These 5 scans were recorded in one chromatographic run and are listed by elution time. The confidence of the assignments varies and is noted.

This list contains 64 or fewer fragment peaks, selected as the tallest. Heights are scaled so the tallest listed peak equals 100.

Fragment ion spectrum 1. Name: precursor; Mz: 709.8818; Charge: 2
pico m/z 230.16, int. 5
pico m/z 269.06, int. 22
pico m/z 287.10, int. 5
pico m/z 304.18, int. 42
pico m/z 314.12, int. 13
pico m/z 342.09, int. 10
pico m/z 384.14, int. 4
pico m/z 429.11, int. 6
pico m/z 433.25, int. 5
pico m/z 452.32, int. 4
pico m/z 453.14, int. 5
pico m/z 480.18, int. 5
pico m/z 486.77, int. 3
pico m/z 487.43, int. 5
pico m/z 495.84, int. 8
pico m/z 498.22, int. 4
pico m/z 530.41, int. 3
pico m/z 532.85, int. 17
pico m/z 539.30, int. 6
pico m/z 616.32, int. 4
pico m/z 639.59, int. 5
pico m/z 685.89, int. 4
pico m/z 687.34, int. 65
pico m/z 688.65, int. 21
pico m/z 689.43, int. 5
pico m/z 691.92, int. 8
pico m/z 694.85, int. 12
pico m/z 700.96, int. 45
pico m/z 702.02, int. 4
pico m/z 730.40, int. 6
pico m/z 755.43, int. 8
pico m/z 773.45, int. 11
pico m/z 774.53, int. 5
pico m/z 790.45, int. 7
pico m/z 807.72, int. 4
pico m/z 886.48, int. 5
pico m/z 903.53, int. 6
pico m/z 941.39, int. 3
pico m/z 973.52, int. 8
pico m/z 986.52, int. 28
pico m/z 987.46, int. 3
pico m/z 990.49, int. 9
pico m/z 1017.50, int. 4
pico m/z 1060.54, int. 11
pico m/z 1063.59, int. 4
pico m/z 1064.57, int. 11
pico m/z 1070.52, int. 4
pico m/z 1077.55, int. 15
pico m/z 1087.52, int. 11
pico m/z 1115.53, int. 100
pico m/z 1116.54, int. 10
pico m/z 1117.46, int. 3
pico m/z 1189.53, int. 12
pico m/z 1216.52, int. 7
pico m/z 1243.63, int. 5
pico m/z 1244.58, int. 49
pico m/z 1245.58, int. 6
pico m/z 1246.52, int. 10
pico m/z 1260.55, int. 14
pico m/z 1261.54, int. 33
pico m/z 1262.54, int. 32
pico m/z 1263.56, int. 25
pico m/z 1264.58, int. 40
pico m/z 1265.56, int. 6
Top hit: C[Nethylmaleimide]LSSLK[TMT6plex]EER
How sure: 99%
Modifications: N-ethylmaleimide on C1 and a TMT 6/10/11-plex tag on K6; Chemical formula: C57[13C]4H104N15[15N]O20S; Source protein: 6-phosphogluconate dehydrogenase, decarboxylating (Pgd, Q9DCD0); Location: 289-297; Organism: Mus musculus; Observed mass: 1417.749 Da
Fragment matches:
pico m/z 230.16, int. 5 unknown
pico m/z 269.06, int. 22 unknown
pico m/z 287.10, int. 5 y2-NH3
pico m/z 304.18, int. 42 y2
pico m/z 314.12, int. 13 a2
pico m/z 342.09, int. 10 b2
pico m/z 384.14, int. 4 unknown
pico m/z 429.11, int. 6 b3
pico m/z 433.25, int. 5 y3
pico m/z 452.32, int. 4 y5^2
pico m/z 453.14, int. 5 unknown
pico m/z 480.18, int. 5 unknown
pico m/z 486.77, int. 3 unknown
pico m/z 487.43, int. 5 unknown
pico m/z 495.84, int. 8 y6^2
pico m/z 498.22, int. 4 b4-H2O
pico m/z 530.41, int. 3 unknown
pico m/z 532.85, int. 17 unknown
pico m/z 539.30, int. 6 y7^2
pico m/z 616.32, int. 4 unknown
pico m/z 639.59, int. 5 unknown
pico m/z 685.89, int. 4 unknown
pico m/z 687.34, int. 65 unknown
pico m/z 688.65, int. 21 unknown
pico m/z 689.43, int. 5 unknown
pico m/z 691.92, int. 8 unknown
pico m/z 694.85, int. 12 unknown
pico m/z 700.96, int. 45 precursor-H2O^2
pico m/z 702.02, int. 4 unknown
pico m/z 730.40, int. 6 unknown
pico m/z 755.43, int. 8 unknown
pico m/z 773.45, int. 11 y4-NH3
pico m/z 774.53, int. 5 y4-NH3 iso1
pico m/z 790.45, int. 7 y4
pico m/z 807.72, int. 4 unknown
pico m/z 886.48, int. 5 y5-NH3
pico m/z 903.53, int. 6 y5
pico m/z 941.39, int. 3 unknown
pico m/z 973.52, int. 8 y6-NH3
pico m/z 986.52, int. 28 b6
pico m/z 987.46, int. 3 b6 iso1
pico m/z 990.49, int. 9 y6
pico m/z 1017.50, int. 4 unknown
pico m/z 1060.54, int. 11 y7-NH3
pico m/z 1063.59, int. 4 unknown
pico m/z 1064.57, int. 11 unknown
pico m/z 1070.52, int. 4 unknown
pico m/z 1077.55, int. 15 y7
pico m/z 1087.52, int. 11 a7
pico m/z 1115.53, int. 100 b7
pico m/z 1116.54, int. 10 b7 iso1
pico m/z 1117.46, int. 3 unknown
pico m/z 1189.53, int. 12 unknown
pico m/z 1216.52, int. 7 unknown
pico m/z 1243.63, int. 5 unknown
pico m/z 1244.58, int. 49 b8
pico m/z 1245.58, int. 6 b8 iso1
pico m/z 1246.52, int. 10 unknown
pico m/z 1260.55, int. 14 unknown
pico m/z 1261.54, int. 33 unknown
pico m/z 1262.54, int. 32 unknown
pico m/z 1263.56, int. 25 unknown
pico m/z 1264.58, int. 40 unknown
pico m/z 1265.56, int. 6 unknown

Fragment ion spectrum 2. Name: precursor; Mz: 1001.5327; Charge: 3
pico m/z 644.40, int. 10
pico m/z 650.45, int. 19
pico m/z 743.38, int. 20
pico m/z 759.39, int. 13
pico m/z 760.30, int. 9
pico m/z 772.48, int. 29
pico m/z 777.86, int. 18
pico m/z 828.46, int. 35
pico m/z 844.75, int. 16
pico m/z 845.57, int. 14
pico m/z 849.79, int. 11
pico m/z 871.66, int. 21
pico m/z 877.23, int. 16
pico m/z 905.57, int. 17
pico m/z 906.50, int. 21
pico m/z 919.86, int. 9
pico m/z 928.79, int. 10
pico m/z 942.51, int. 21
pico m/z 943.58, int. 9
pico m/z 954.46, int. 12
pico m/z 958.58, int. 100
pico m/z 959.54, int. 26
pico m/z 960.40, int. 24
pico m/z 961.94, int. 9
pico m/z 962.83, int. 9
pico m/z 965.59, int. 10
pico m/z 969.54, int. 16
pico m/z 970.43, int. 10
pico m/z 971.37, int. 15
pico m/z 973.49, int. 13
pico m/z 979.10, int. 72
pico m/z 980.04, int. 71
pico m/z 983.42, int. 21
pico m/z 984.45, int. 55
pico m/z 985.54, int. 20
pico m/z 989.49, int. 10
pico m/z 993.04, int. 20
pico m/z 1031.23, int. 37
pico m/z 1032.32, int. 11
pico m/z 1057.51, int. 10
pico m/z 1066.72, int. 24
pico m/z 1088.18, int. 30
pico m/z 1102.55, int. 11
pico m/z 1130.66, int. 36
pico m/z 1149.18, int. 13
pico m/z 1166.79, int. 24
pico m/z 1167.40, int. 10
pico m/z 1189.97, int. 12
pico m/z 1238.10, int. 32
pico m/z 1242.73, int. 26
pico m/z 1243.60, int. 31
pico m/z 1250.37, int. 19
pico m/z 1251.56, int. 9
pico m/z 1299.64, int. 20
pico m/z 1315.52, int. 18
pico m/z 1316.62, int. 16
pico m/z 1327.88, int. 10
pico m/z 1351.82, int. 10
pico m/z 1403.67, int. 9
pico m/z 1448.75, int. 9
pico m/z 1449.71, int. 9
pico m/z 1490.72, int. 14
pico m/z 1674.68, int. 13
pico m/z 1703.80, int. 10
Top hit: [TMT6plex]-GNDGAVGAAGPPGPTGPTGPP[Oxidation]GFPGAVGAK[TMT6plex]
How sure: 35%
Observed mass: 3001.576 Da
Fragment matches:
pico m/z 644.40, int. 10 b5
pico m/z 650.45, int. 19 y12^2
pico m/z 743.38, int. 20 b6
pico m/z 759.39, int. 13 unknown
pico m/z 760.30, int. 9 unknown
pico m/z 772.48, int. 29 unknown
pico m/z 777.86, int. 18 y15^2
pico m/z 828.46, int. 35 y7 or y16^2
pico m/z 844.75, int. 16 unknown
pico m/z 845.57, int. 14 unknown
pico m/z 849.79, int. 11 unknown
pico m/z 871.66, int. 21 unknown
pico m/z 877.23, int. 16 y17^2
pico m/z 905.57, int. 17 y18^2
pico m/z 906.50, int. 21 unknown
pico m/z 919.86, int. 9 unknown
pico m/z 928.79, int. 10 unknown
pico m/z 942.51, int. 21 b9
pico m/z 943.58, int. 9 b9 iso1
pico m/z 954.46, int. 12 unknown
pico m/z 958.58, int. 100 y8-NH3
pico m/z 959.54, int. 26 y8-NH3 iso1
pico m/z 960.40, int. 24 unknown
pico m/z 961.94, int. 9 unknown
pico m/z 962.83, int. 9 unknown
pico m/z 965.59, int. 10 unknown
pico m/z 969.54, int. 16 unknown
pico m/z 970.43, int. 10 unknown
pico m/z 971.37, int. 15 unknown
pico m/z 973.49, int. 13 unknown
pico m/z 979.10, int. 72 unknown
pico m/z 980.04, int. 71 unknown
pico m/z 983.42, int. 21 unknown
pico m/z 984.45, int. 55 unknown
pico m/z 985.54, int. 20 unknown
pico m/z 989.49, int. 10 unknown
pico m/z 993.04, int. 20 unknown
pico m/z 1031.23, int. 37 y21^2
pico m/z 1032.32, int. 11 unknown
pico m/z 1057.51, int. 10 unknown
pico m/z 1066.72, int. 24 y22^2
pico m/z 1088.18, int. 30 b23^2
pico m/z 1102.55, int. 11 y23^2
pico m/z 1130.66, int. 36 y24^2
pico m/z 1149.18, int. 13 unknown
pico m/z 1166.79, int. 24 unknown
pico m/z 1167.40, int. 10 unknown
pico m/z 1189.97, int. 12 unknown
pico m/z 1238.10, int. 32 unknown
pico m/z 1242.73, int. 26 y11
pico m/z 1243.60, int. 31 unknown
pico m/z 1250.37, int. 19 b27^2
pico m/z 1251.56, int. 9 unknown
pico m/z 1299.64, int. 20 y12
pico m/z 1315.52, int. 18 unknown
pico m/z 1316.62, int. 16 unknown
pico m/z 1327.88, int. 10 unknown
pico m/z 1351.82, int. 10 unknown
pico m/z 1403.67, int. 9 unknown
pico m/z 1448.75, int. 9 b15
pico m/z 1449.71, int. 9 b15 iso1
pico m/z 1490.72, int. 14 unknown
pico m/z 1674.68, int. 13 unknown
pico m/z 1703.80, int. 10 b18

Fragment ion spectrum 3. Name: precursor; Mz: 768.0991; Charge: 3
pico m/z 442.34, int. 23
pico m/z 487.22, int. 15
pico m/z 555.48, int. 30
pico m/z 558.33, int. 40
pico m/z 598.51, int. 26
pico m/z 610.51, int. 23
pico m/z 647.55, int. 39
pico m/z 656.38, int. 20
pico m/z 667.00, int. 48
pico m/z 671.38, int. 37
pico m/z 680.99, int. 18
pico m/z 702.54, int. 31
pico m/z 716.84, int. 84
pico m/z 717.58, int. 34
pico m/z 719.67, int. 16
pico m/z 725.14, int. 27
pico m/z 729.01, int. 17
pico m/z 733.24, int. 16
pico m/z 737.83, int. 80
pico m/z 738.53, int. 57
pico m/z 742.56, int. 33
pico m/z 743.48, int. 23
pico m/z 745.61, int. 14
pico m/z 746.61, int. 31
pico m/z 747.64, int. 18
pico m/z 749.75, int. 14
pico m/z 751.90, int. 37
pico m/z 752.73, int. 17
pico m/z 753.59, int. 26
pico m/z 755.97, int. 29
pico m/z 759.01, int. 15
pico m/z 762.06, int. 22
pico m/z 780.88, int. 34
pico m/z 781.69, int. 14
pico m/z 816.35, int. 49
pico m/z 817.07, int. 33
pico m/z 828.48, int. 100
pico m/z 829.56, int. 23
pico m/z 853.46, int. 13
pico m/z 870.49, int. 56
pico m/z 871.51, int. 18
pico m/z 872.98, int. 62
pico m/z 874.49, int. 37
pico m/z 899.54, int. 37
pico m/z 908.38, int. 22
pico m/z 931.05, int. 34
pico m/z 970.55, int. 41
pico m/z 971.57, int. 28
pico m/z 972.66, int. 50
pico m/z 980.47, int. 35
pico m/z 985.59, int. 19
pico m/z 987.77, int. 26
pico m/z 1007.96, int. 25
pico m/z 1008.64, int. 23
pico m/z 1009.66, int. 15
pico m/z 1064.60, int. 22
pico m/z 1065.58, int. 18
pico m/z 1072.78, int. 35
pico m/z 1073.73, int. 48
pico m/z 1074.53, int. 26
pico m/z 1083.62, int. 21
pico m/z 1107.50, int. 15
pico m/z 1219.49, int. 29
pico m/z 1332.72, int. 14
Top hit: [TMT6plex]-IVITGDAALD[Dehydrated]HDQALAQAIR
How sure: 75%
Lower-ranked matches: [TMT6plex]-IVITGDAALDHD[Dehydrated]QALAQAIR - 10%
The fragments leave the site open.
Source protein: Band 4.1-like protein 2 (Epb41l2, O70318); Location: 941-960; Organism: Mus musculus; Observed mass: 2301.275 Da
Fragment matches (best match):
pico m/z 442.34, int. 23 b2
pico m/z 487.22, int. 15 y4
pico m/z 555.48, int. 30 b3
pico m/z 558.33, int. 40 y5
pico m/z 598.51, int. 26 unknown
pico m/z 610.51, int. 23 y11^2
pico m/z 647.55, int. 39 unknown
pico m/z 656.38, int. 20 b4
pico m/z 667.00, int. 48 y12^2
pico m/z 671.38, int. 37 y6
pico m/z 680.99, int. 18 unknown
pico m/z 702.54, int. 31 y13^2
pico m/z 716.84, int. 84 b12^2
pico m/z 717.58, int. 34 unknown
pico m/z 719.67, int. 16 unknown
pico m/z 725.14, int. 27 unknown
pico m/z 729.01, int. 17 y14-H2O^2
pico m/z 733.24, int. 16 unknown
pico m/z 737.83, int. 80 y14^2
pico m/z 738.53, int. 57 unknown
pico m/z 742.56, int. 33 y7
pico m/z 743.48, int. 23 unknown
pico m/z 745.61, int. 14 unknown
pico m/z 746.61, int. 31 unknown
pico m/z 747.64, int. 18 unknown
pico m/z 749.75, int. 14 unknown
pico m/z 751.90, int. 37 unknown
pico m/z 752.73, int. 17 unknown
pico m/z 753.59, int. 26 unknown
pico m/z 755.97, int. 29 unknown
pico m/z 759.01, int. 15 unknown
pico m/z 762.06, int. 22 precursor-H2O^3
pico m/z 780.88, int. 34 b13^2
pico m/z 781.69, int. 14 unknown
pico m/z 816.35, int. 49 b14^2
pico m/z 817.07, int. 33 unknown
pico m/z 828.48, int. 100 b6
pico m/z 829.56, int. 23 b6 iso1
pico m/z 853.46, int. 13 y8-NH3
pico m/z 870.49, int. 56 y8
pico m/z 871.51, int. 18 y8 iso1
pico m/z 872.98, int. 62 b15^2
pico m/z 874.49, int. 37 y17^2
pico m/z 899.54, int. 37 b7
pico m/z 908.38, int. 22 b16^2
pico m/z 931.05, int. 34 y18^2
pico m/z 970.55, int. 41 b8
pico m/z 971.57, int. 28 b8 iso1
pico m/z 972.66, int. 50 b17^2
pico m/z 980.47, int. 35 y19^2
pico m/z 985.59, int. 19 y9
pico m/z 987.77, int. 26 unknown
pico m/z 1007.96, int. 25 b18^2
pico m/z 1008.64, int. 23 unknown
pico m/z 1009.66, int. 15 unknown
pico m/z 1064.60, int. 22 b19^2
pico m/z 1065.58, int. 18 unknown
pico m/z 1072.78, int. 35 unknown
pico m/z 1073.73, int. 48 unknown
pico m/z 1074.53, int. 26 unknown
pico m/z 1083.62, int. 21 b9
pico m/z 1107.50, int. 15 unknown
pico m/z 1219.49, int. 29 y11
pico m/z 1332.72, int. 14 y12

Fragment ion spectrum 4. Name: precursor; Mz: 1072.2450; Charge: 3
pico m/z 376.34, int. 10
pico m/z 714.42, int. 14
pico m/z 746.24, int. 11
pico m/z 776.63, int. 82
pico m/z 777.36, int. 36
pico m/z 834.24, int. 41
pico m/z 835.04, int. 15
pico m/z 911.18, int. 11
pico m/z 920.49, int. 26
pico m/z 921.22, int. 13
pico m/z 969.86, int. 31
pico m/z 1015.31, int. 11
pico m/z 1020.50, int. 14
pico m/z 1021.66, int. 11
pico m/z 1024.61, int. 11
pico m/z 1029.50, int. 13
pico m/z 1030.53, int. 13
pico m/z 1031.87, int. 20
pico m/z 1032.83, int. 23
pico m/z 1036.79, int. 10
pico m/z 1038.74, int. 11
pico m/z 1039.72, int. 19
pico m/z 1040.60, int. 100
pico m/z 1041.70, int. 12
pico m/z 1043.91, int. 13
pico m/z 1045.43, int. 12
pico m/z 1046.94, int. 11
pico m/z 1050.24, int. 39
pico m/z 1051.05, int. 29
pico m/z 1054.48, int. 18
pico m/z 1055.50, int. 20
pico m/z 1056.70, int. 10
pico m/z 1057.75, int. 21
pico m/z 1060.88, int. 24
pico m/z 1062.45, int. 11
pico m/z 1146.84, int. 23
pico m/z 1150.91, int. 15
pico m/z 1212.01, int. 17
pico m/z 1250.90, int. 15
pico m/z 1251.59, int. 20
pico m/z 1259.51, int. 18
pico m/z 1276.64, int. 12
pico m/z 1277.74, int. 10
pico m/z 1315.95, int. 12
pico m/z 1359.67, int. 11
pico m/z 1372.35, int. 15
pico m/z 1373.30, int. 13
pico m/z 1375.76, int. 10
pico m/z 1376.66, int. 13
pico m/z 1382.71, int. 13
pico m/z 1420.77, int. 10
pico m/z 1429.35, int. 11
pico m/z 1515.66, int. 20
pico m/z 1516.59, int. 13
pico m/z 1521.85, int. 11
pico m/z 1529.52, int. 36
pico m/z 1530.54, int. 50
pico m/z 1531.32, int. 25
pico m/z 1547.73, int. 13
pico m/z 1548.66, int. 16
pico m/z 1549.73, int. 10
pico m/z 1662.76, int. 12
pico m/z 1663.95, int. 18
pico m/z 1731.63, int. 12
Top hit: [TMT6plex]-ELLESNFTLVGDDGTN[Deamidated]K[TMT6plex]EATSTGK[TMT6plex]
How sure: 65%
Observed mass: 3213.713 Da
Fragment matches:
pico m/z 376.34, int. 10 y1
pico m/z 714.42, int. 14 b4
pico m/z 746.24, int. 11 unknown
pico m/z 776.63, int. 82 unknown
pico m/z 777.36, int. 36 y11^2
pico m/z 834.24, int. 41 y12^2
pico m/z 835.04, int. 15 unknown
pico m/z 911.18, int. 11 b15^2
pico m/z 920.49, int. 26 y14^2
pico m/z 921.22, int. 13 unknown
pico m/z 969.86, int. 31 y15^2
pico m/z 1015.31, int. 11 unknown
pico m/z 1020.50, int. 14 unknown
pico m/z 1021.66, int. 11 unknown
pico m/z 1024.61, int. 11 unknown
pico m/z 1029.50, int. 13 unknown
pico m/z 1030.53, int. 13 unknown
pico m/z 1031.87, int. 20 unknown
pico m/z 1032.83, int. 23 unknown
pico m/z 1036.79, int. 10 unknown
pico m/z 1038.74, int. 11 unknown
pico m/z 1039.72, int. 19 unknown
pico m/z 1040.60, int. 100 unknown
pico m/z 1041.70, int. 12 unknown
pico m/z 1043.91, int. 13 unknown
pico m/z 1045.43, int. 12 unknown
pico m/z 1046.94, int. 11 unknown
pico m/z 1050.24, int. 39 unknown
pico m/z 1051.05, int. 29 unknown
pico m/z 1054.48, int. 18 unknown
pico m/z 1055.50, int. 20 unknown
pico m/z 1056.70, int. 10 unknown
pico m/z 1057.75, int. 21 unknown
pico m/z 1060.88, int. 24 unknown
pico m/z 1062.45, int. 11 b7
pico m/z 1146.84, int. 23 unknown
pico m/z 1150.91, int. 15 y18^2
pico m/z 1212.01, int. 17 b18^2
pico m/z 1250.90, int. 15 unknown
pico m/z 1251.59, int. 20 y20^2
pico m/z 1259.51, int. 18 unknown
pico m/z 1276.64, int. 12 b9
pico m/z 1277.74, int. 10 b9 iso1
pico m/z 1315.95, int. 12 y21^2
pico m/z 1359.67, int. 11 unknown
pico m/z 1372.35, int. 15 y22^2
pico m/z 1373.30, int. 13 unknown
pico m/z 1375.76, int. 10 b10
pico m/z 1376.66, int. 13 unknown
pico m/z 1382.71, int. 13 b22-H2O^2
pico m/z 1420.77, int. 10 unknown
pico m/z 1429.35, int. 11 unknown
pico m/z 1515.66, int. 20 unknown
pico m/z 1516.59, int. 13 unknown
pico m/z 1521.85, int. 11 unknown
pico m/z 1529.52, int. 36 unknown
pico m/z 1530.54, int. 50 unknown
pico m/z 1531.32, int. 25 unknown
pico m/z 1547.73, int. 13 b12
pico m/z 1548.66, int. 16 b12 iso1
pico m/z 1549.73, int. 10 unknown
pico m/z 1662.76, int. 12 b13
pico m/z 1663.95, int. 18 unknown
pico m/z 1731.63, int. 12 unknown

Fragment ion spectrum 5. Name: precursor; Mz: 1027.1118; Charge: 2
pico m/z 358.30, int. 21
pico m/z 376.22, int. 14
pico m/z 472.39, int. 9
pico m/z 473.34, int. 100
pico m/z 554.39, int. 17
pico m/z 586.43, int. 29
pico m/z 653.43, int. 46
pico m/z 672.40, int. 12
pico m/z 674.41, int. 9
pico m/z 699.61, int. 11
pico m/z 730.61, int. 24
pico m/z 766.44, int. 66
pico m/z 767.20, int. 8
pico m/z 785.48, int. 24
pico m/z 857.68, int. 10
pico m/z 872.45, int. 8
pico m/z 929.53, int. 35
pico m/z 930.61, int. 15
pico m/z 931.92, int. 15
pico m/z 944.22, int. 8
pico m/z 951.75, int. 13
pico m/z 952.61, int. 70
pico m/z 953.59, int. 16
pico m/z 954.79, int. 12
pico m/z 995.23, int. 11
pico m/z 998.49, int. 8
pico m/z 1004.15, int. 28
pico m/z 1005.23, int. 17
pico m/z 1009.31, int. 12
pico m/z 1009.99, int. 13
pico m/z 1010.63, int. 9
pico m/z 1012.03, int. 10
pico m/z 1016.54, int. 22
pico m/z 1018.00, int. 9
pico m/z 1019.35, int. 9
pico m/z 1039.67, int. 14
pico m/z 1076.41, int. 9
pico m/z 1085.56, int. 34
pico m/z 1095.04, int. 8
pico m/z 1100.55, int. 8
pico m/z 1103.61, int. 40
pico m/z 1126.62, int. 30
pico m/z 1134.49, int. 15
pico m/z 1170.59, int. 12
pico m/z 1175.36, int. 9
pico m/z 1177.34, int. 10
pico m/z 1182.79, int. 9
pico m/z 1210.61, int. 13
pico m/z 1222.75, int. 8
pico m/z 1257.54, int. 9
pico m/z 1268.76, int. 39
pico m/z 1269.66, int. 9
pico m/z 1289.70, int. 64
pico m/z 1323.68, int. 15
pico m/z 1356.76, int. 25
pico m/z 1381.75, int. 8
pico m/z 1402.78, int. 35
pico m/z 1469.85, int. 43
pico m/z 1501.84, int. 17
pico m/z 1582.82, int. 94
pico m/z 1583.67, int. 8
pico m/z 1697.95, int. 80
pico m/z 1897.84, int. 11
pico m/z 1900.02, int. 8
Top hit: [TMT6plex]-LGASNLPAGISLPAS[Formyl]AK[TMT6plex]
How sure: 85%
Modifications: a TMT 6/10/11-plex tag on the N-terminus, formylation on S15 and a TMT 6/10/11-plex tag on K17; Chemical formula: C86[13C]8H159N21[15N]2O27; Source protein: Amino acid transporter heavy chain SLC3A2 (Slc3a2, P10852); Location: 471-487; Organism: Mus musculus; Observed mass: 2052.209 Da
Fragment matches:
pico m/z 358.30, int. 21 y1-H2O
pico m/z 376.22, int. 14 y1
pico m/z 472.39, int. 9 unknown
pico m/z 473.34, int. 100 unknown
pico m/z 554.39, int. 17 unknown
pico m/z 586.43, int. 29 y10^2
pico m/z 653.43, int. 46 unknown
pico m/z 672.40, int. 12 b5
pico m/z 674.41, int. 9 unknown
pico m/z 699.61, int. 11 unknown
pico m/z 730.61, int. 24 y5
pico m/z 766.44, int. 66 unknown
pico m/z 767.20, int. 8 unknown
pico m/z 785.48, int. 24 b6
pico m/z 857.68, int. 10 unknown
pico m/z 872.45, int. 8 unknown
pico m/z 929.53, int. 35 unknown
pico m/z 930.61, int. 15 y7
pico m/z 931.92, int. 15 unknown
pico m/z 944.22, int. 8 unknown
pico m/z 951.75, int. 13 unknown
pico m/z 952.61, int. 70 unknown
pico m/z 953.59, int. 16 b8
pico m/z 954.79, int. 12 b8 iso1
pico m/z 995.23, int. 11 unknown
pico m/z 998.49, int. 8 unknown
pico m/z 1004.15, int. 28 unknown
pico m/z 1005.23, int. 17 unknown
pico m/z 1009.31, int. 12 unknown
pico m/z 1009.99, int. 13 unknown
pico m/z 1010.63, int. 9 b9
pico m/z 1012.03, int. 10 unknown
pico m/z 1016.54, int. 22 unknown
pico m/z 1018.00, int. 9 precursor-H2O^2
pico m/z 1019.35, int. 9 unknown
pico m/z 1039.67, int. 14 unknown
pico m/z 1076.41, int. 9 unknown
pico m/z 1085.56, int. 34 unknown
pico m/z 1095.04, int. 8 unknown
pico m/z 1100.55, int. 8 y9
pico m/z 1103.61, int. 40 unknown
pico m/z 1126.62, int. 30 unknown
pico m/z 1134.49, int. 15 unknown
pico m/z 1170.59, int. 12 unknown
pico m/z 1175.36, int. 9 unknown
pico m/z 1177.34, int. 10 unknown
pico m/z 1182.79, int. 9 unknown
pico m/z 1210.61, int. 13 b11
pico m/z 1222.75, int. 8 unknown
pico m/z 1257.54, int. 9 unknown
pico m/z 1268.76, int. 39 y11
pico m/z 1269.66, int. 9 y11 iso1
pico m/z 1289.70, int. 64 unknown
pico m/z 1323.68, int. 15 b12
pico m/z 1356.76, int. 25 unknown
pico m/z 1381.75, int. 8 y12
pico m/z 1402.78, int. 35 b13-H2O
pico m/z 1469.85, int. 43 unknown
pico m/z 1501.84, int. 17 unknown
pico m/z 1582.82, int. 94 y14
pico m/z 1583.67, int. 8 y14 iso1
pico m/z 1697.95, int. 80 unknown
pico m/z 1897.84, int. 11 unknown
pico m/z 1900.02, int. 8 unknown

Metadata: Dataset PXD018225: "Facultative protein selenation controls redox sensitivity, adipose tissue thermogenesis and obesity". The sample was sourced from Mus musculus. Protease: trypsin. Setup: LTQ Orbitrap Velos, CID. MS2 resolution: low (0.5 m/z tolerance).